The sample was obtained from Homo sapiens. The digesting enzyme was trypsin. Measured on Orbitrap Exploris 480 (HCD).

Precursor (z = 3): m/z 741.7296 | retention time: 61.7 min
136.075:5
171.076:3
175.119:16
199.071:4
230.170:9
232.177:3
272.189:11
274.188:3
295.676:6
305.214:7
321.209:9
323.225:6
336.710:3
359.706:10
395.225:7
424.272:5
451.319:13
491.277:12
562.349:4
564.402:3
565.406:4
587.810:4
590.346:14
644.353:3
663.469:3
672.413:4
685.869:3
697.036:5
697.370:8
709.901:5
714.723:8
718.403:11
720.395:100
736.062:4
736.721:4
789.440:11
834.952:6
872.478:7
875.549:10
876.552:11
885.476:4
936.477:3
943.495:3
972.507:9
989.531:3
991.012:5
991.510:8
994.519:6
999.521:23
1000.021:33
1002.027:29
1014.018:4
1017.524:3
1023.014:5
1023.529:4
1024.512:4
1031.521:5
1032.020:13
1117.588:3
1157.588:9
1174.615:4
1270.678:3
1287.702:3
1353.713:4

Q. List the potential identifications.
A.
1) [TMTpro]-GEVQAM[Oxidation]LGQSTEELRVR: 99%

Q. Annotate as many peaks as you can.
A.
mz,ion
175.119,y1+
274.188,y2+
272.189,y4++
672.413,y5+
336.710,y5++
989.531,y8+
1117.588,y9+
1174.615,y10+
587.810,y10++
1287.702,y11+
644.353,y11++
491.277,b2+
590.346,b3+
718.403,b4+
789.440,b5+
936.477,b6+
885.476,y7-NH3+
972.507,y8-NH3+
1157.588,y10-NH3+
1270.678,y11-NH3+
872.478,b6-CH4SO+
562.349,a3+
720.395,prec-CH4SO+++
305.214,cleaved tag

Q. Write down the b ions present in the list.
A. b2, b3, b4, b5 and b6.

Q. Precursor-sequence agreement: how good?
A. A theoretical m/z of 741.7289 puts the error at +0.9 ppm.

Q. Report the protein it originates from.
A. Apolipoprotein E (APOE, P02649), residues 138 to 154.

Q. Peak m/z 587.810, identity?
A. The annotation at m/z 587.810 is y10++, which stands for the last 10 residues (GQSTEELRVR), charge 2+.